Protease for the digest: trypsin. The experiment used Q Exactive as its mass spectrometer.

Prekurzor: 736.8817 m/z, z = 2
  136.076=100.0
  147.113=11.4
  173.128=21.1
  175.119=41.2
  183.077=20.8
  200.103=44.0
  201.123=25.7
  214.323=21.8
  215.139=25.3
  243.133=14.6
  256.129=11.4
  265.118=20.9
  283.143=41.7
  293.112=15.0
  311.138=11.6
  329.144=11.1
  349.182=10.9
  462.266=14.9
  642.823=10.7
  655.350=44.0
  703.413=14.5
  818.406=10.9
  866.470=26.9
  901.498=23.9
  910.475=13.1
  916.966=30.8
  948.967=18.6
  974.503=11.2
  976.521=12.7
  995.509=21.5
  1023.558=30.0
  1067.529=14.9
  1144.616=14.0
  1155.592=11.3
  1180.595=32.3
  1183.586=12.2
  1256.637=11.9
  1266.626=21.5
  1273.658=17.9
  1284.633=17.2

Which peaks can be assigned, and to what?
- y8, 818.406
- y9 +R, 974.503
- y11 +GL, 1144.616
- y12 +E, 1273.658
- b2 +AQ, 200.103
- b3 +E, 329.144
- b6 +GLR, 655.350
- b9 +PGT, 910.475
- b10 +L, 1023.558
- b11 +C[Carbamidomethyl], 1183.586
- b12 +T, 1284.633
- b12^2, 642.823
- y12-NH3, 1256.637
- b2-NH3, 183.077
- b3-H2O, 311.138
- b12-H2O, 1266.626
- a11, 1155.592
- int. PGT, 256.129

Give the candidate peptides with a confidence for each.
  AQEGLRPGTLC[Carbamidomethyl]TVA [99%]

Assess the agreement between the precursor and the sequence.
From the calculated m/z, 736.8799, an error of +2.4 ppm follows.

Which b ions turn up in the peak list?
b2, b3, b6, b9, b10, b11 and b12.

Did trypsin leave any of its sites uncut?
Zero missed sites.

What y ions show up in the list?
y8, y9, y11 and y12.